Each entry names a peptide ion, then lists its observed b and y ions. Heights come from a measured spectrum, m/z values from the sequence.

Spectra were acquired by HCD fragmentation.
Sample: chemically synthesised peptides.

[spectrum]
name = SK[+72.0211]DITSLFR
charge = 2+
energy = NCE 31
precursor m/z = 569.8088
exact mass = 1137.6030
175.119; 16.5 = y1
261.655; 0.2 = y4(2+)
288.155; 37.0 = b2
309.161; 0.3 = b5(2+)
322.187; 6.2 = y2
352.677; 0.1 = b6(2+)
403.182; 47.1 = b3
426.235; 0.1 = y7(2+)
435.271; 4.6 = y3
516.266; 2.8 = b4
522.303; 19.1 = y4
526.293; 3.1 = y8(2+)
617.314; 1.2 = b5
623.351; 48.5 = y5
704.346; 0.1 = b6
736.435; 33.2 = y6
817.430; 0.5 = b7
851.462; 100.0 = y7
964.499; 0.2 = b8
1051.578; 0.6 = y8

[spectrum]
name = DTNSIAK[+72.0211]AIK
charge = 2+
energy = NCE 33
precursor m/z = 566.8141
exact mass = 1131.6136
147.113; 80.9 = y1
217.082; 31.4 = b2
260.197; 33.3 = y2
331.125; 7.2 = b3
331.234; 26.9 = y3
358.239; 2.3 = y6(2+)
418.157; 10.1 = b4
493.761; 5.1 = b9(2+)
531.350; 27.5 = y4
602.387; 100.0 = y5
715.471; 48.1 = y6
802.503; 56.0 = y7
916.546; 40.8 = y8

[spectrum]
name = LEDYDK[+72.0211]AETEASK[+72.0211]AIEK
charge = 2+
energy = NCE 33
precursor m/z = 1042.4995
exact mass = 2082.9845
147.113; 22.1 = y1
243.134; 56.0 = b2
276.155; 25.8 = y2
358.161; 82.0 = b3
389.239; 18.6 = y3
460.277; 49.8 = y4
660.393; 24.4 = y5
747.425; 30.5 = y6
818.462; 49.1 = y7
907.404; 14.4 = b7
947.504; 18.7 = y8
1048.552; 69.1 = y9
1177.595; 100.0 = y10
1248.632; 95.8 = y11
1448.748; 13.7 = y12
1563.775; 31.7 = y13

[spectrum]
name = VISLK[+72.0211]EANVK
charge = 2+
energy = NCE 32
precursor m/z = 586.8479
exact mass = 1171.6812
147.113; 13.9 = y1
213.160; 40.4 = b2
246.181; 6.8 = y2
300.192; 14.1 = b3
360.224; 10.2 = y3
380.714; 6.7 = y6(2+)
413.276; 0.9 = b4
431.261; 16.7 = y4
437.256; 6.3 = y7(2+)
480.772; 5.6 = y8(2+)
537.314; 3.5 = y9(2+)
560.304; 26.8 = y5
613.392; 0.4 = b5
760.420; 38.8 = y6
813.472; 0.3 = b7
873.504; 14.1 = y7
927.515; 1.0 = b8
960.536; 100.0 = y8
1073.620; 8.1 = y9

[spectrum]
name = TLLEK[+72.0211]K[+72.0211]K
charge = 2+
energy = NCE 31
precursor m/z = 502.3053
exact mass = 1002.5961
147.113; 17.7 = y1
215.139; 67.2 = b2
328.223; 7.8 = b3
347.229; 16.5 = y2
395.239; 13.3 = y5(2+)
451.781; 5.0 = y6(2+)
457.266; 0.4 = b4
547.345; 27.4 = y3
676.388; 39.6 = y4
789.472; 100.0 = y5
902.556; 5.6 = y6

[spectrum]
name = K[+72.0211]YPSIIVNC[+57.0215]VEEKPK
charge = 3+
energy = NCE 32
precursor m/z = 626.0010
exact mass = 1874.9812
147.113; 63.2 = y1
186.634; 3.2 = y3(2+)
244.166; 100.0 = y2
331.181; 10.3 = b5(2+)
364.187; 48.2 = b2
365.211; 1.3 = y6(2+)
372.261; 30.0 = y3
387.723; 10.5 = b6(2+)
445.226; 1.8 = y7(2+)
461.239; 40.6 = b3
494.279; 2.9 = b8(2+)
501.303; 11.3 = y4
548.271; 13.5 = b4
574.294; 3.9 = b9(2+)
608.324; 6.1 = y10(2+)
623.829; 1.4 = b10(2+)
630.346; 36.6 = y5
661.356; 46.8 = b5
664.866; 2.1 = y11(2+)
729.414; 41.4 = y6
774.440; 45.3 = b6
865.445; 4.6 = b14(2+)
889.445; 1.6 = y7
1102.556; 5.8 = y9

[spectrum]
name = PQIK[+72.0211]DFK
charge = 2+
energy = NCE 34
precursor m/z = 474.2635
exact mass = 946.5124
147.113; 52.1 = y1
226.119; 77.3 = b2
270.163; 1.9 = b4(2+)
294.181; 100.0 = y2
327.676; 1.4 = b5(2+)
339.203; 20.0 = b3
409.208; 20.8 = y3
539.319; 8.9 = b4
609.324; 32.2 = y4
654.346; 29.2 = b5
722.408; 52.4 = y5
801.414; 1.4 = b6
850.467; 28.5 = y6

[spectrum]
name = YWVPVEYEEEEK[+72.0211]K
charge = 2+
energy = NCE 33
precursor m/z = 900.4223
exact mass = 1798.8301
147.113; 15.2 = y1
347.229; 16.6 = y2
350.150; 100.0 = b2
449.218; 5.3 = b3
476.271; 5.7 = y3
605.314; 11.9 = y4
676.317; 10.4 = y10(2+)
725.851; 1.7 = y11(2+)
734.357; 9.5 = y5
863.399; 7.6 = y6
1026.463; 16.4 = y7
1155.505; 21.6 = y8
1254.574; 9.1 = y9
1351.626; 74.7 = y10
1450.695; 9.1 = y11

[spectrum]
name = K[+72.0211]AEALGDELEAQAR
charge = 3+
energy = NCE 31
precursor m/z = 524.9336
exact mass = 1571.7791
175.119; 36.7 = y1
223.130; 0.7 = y4(2+)
246.156; 12.2 = y2
272.160; 18.2 = b2
321.676; 1.2 = b6(2+)
344.193; 3.9 = y6(2+)
374.215; 17.8 = y3
401.203; 17.3 = b3
445.252; 66.2 = y4
472.240; 15.3 = b4
500.253; 0.4 = b9(2+)
574.294; 100.0 = y5
585.324; 11.0 = b5
642.346; 3.1 = b6
687.378; 24.4 = y6
757.373; 14.6 = b7
816.421; 0.8 = y7
886.415; 19.2 = b8
931.448; 0.3 = y8
988.469; 1.0 = y9
999.499; 0.6 = b9
1128.542; 0.5 = b10

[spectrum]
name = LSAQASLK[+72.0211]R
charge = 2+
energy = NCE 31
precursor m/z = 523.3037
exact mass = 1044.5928
175.119; 22.8 = y1
201.123; 46.9 = b2
272.160; 4.8 = b3
323.698; 0.7 = y5(2+)
375.235; 9.5 = y2
387.727; 5.4 = y6(2+)
400.219; 7.5 = b4
466.762; 3.1 = y8(2+)
471.256; 2.7 = b5
488.319; 13.5 = y3
575.351; 60.6 = y4
646.388; 100.0 = y5
774.447; 35.1 = y6
845.484; 58.3 = y7
932.516; 47.6 = y8

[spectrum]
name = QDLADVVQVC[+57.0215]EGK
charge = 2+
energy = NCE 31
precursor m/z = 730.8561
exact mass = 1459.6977
147.113; 100.0 = y1
204.134; 13.2 = y2
244.093; 43.8 = b2
333.177; 11.2 = y3
357.177; 89.7 = b3
410.205; 26.0 = y7(2+)
428.214; 40.1 = b4
493.208; 35.9 = y4
592.276; 18.5 = y5
642.309; 7.9 = b6
720.334; 21.2 = y6
741.378; 11.6 = b7
819.403; 31.7 = y7
918.471; 15.3 = y8
1033.498; 25.5 = y9
1104.535; 16.8 = y10
1217.620; 0.9 = y11
1332.646; 7.2 = y12

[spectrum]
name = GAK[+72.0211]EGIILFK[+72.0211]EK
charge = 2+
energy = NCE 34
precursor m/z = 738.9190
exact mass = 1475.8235
129.066; 11.8 = b2
147.113; 15.0 = y1
276.155; 7.3 = y2
329.182; 100.0 = b3
458.225; 9.0 = b4
476.271; 57.7 = y3
515.246; 5.6 = b5
623.340; 61.3 = y4
628.330; 8.7 = b6
674.890; 4.2 = y10(2+)
736.424; 64.9 = y5
741.414; 3.8 = b7
849.508; 76.4 = y6
962.592; 19.7 = y7
1019.614; 96.5 = y8
1148.656; 68.2 = y9

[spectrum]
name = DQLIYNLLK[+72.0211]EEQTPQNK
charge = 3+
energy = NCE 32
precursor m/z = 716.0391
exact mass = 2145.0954
147.113; 10.0 = y1
195.111; 0.1 = y3(2+)
243.637; 3.5 = y4(2+)
244.093; 100.0 = b2
261.156; 25.3 = y2
357.177; 59.1 = b3
389.214; 4.7 = y3
422.712; 0.4 = y7(2+)
470.261; 21.0 = b4
486.267; 81.6 = y4
587.315; 34.1 = y5
633.324; 5.1 = b5
643.833; 0.9 = y10(2+)
715.373; 11.3 = y6
716.372; 15.1 = b11(2+)
747.367; 7.5 = b6
757.396; 0.3 = y12(2+)
780.401; 0.3 = b12(2+)
830.925; 0.2 = b13(2+)
838.928; 0.1 = y13(2+)
844.416; 23.3 = y7
860.451; 14.4 = b7
895.470; 0.2 = y14(2+)
973.458; 34.3 = y8
1173.575; 24.4 = y9
1286.659; 6.5 = y10
1302.694; 0.2 = b10
1399.743; 1.4 = y11
1431.737; 0.1 = b11
1513.786; 0.8 = y12
1660.843; 0.1 = b13
1676.849; 0.1 = y13